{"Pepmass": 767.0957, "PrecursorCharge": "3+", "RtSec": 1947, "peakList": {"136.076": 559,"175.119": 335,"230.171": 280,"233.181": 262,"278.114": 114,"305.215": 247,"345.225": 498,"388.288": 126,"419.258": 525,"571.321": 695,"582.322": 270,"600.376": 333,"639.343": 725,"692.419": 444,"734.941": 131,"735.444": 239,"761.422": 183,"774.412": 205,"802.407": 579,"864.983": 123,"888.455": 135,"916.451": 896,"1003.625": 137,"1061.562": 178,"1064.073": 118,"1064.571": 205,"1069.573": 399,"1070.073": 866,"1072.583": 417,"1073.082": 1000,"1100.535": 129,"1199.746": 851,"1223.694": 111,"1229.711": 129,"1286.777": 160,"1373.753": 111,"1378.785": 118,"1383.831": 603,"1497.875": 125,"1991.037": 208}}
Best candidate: [+304.2071]-NYGYNPSPVK[+304.2071]PEGLR
ID confidence: 99%
Formula: C92[13C]14H165N23[15N]4O29 | Theoretical neutral mass: 2298.2618 Da | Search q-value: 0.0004 | Protein match: Histone-lysine N-methyltransferase SETDB1 (SETDB1, Q15047) | Residues: 1060-1074 | Neutral mass: 2298.265 Da | Residues the ladder does not order: P8-V9, P11-E12, G13-L14
Explained peaks: 136.08 (imm(Y)); 175.12 (y1); 278.11 (internal-YN); 305.22 (intact tag); 345.23 (y3); 419.26 (b1); 571.32 (y5); 582.32 (b2); 600.38 (y8++); 639.34 (b3); 692.42 (y10++); 761.42 (parent-NH3+++); 774.41 (a4); 802.41 (b4); 864.98 (b10++); 888.46 (a5); 916.45 (b5); 1003.63 (y6); 1100.54 (b7); 1199.75 (y8); 1286.78 (y9); 1383.83 (y10); 1497.88 (y11)

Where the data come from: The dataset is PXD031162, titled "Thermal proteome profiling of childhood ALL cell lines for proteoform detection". The origin of the sample is Homo sapiens. Recorded for this sample: material: cells; health: childhood B cell precursor acute lymphoblastic leukemia; extract: soluble protein after heat treatment; fraction: 56. Digestion: trypsin. Instrument = Q Exactive HF; fragmentation = HCD.